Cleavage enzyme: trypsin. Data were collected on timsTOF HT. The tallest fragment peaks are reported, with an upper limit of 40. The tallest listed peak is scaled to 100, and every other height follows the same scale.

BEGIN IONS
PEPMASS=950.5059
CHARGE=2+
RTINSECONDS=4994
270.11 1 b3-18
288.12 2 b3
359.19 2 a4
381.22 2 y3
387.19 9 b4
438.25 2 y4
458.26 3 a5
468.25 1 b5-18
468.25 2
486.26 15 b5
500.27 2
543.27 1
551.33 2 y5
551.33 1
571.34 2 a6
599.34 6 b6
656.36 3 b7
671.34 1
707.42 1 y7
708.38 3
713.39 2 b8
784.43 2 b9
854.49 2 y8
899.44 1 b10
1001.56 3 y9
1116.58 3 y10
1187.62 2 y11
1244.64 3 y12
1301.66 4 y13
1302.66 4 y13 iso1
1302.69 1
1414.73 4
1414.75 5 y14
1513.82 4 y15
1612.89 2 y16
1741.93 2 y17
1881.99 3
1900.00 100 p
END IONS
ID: ASEVVIGGAN(+0.98)FFGVLGHPK (confident, 99%)
Molecular formula: C88H134N22O25
Calculated monoisotopic mass: 1898.9890 Da
Precursor error: +4.3 ppm
Intensity explained: 91%
Cleavages seen: 14 of 18
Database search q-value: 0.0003
Order not shown by the fragments: A1-S2, G13-V14, H17-K19